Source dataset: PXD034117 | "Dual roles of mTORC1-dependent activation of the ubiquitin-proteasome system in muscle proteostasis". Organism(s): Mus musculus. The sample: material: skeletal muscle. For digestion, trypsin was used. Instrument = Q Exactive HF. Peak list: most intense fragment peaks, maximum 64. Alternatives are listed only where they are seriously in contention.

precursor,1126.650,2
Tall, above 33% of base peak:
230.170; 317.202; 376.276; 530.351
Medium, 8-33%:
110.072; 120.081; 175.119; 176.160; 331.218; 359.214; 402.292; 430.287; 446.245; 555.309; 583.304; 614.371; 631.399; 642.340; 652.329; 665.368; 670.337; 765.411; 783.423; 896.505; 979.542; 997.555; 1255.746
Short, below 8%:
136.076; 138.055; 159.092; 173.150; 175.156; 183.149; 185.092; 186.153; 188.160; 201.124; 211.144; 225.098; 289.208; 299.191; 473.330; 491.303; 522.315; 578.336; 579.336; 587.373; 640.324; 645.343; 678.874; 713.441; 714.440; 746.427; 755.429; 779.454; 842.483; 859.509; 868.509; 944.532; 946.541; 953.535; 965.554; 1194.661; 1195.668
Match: [TMT6plex]-ESHSILTPLVSLDTPGK[TMT6plex] (0.99)
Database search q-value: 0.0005 | Protein: Glyoxalase domain-containing protein 4 (Glod4, Q9CPV4) | Residues: 221-237 | Observed mass: 2251.285 Da | Order not fixed by the main ion series: P8-V10, P15-G16
Fragment ions:
376.276  y1
530.351  y3
631.399  y4
746.427  y5
859.509  y6
946.541  y7
1255.746  y10
359.214  b1
446.245  b2
583.304  b3
670.337  b4
783.423  b5
896.505  b6
997.555  b7
614.371  y4-NH3
842.483  y6-NH3
652.329  b4-H2O
765.411  b5-H2O
979.542  b7-H2O
331.218  a1
555.309  a3
642.340  a4
755.429  a5
868.509  a6
183.149  int(PL-CO)
201.124  int(SI)
211.144  int(PL)
225.098  int(SH)
110.072  imm. H
230.170  intact tag